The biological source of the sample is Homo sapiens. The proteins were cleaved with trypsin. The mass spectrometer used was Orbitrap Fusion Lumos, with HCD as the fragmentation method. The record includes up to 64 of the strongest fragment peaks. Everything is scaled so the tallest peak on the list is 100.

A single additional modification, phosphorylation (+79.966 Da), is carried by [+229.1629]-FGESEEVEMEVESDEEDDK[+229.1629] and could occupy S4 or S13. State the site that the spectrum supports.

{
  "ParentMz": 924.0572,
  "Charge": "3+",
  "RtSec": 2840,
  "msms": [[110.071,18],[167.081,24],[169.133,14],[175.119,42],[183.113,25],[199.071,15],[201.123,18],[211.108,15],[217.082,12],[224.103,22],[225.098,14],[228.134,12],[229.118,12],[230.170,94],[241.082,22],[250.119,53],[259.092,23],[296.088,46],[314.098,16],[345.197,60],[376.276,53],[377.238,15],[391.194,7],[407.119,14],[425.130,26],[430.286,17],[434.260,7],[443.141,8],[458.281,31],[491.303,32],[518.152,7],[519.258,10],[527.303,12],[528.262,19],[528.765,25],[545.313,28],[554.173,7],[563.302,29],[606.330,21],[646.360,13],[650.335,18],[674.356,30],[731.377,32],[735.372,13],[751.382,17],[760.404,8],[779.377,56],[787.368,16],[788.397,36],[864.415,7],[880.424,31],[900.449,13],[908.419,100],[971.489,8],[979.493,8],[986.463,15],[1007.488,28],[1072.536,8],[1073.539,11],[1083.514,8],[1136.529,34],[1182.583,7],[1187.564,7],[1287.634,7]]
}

ion(s): b5+ at 779.377, b6+ at 908.419 and b8+ at 1136.529 | fits: S13 | does not fit: S4. Result: site S13, [+229.1629]-FGESEEVEMEVES[+79.9663]DEEDDK[+229.1629].

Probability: 0.99
Peak labels: 230.170 [tag ion]; 376.276 [y1+]; 377.238 [b1+]; 434.260 [b2+]; 491.303 [y2+]; 563.302 [b3+]; 606.330 [y3+]; 650.335 [b4+]; 735.372 [y4+]; 751.382 [a5+]; 779.377 [b5+]; 864.415 [y5+]; 880.424 [a6+]; 908.419 [b6+]; 979.493 [a7+]; 1007.488 [b7+]; 1136.529 [b8+]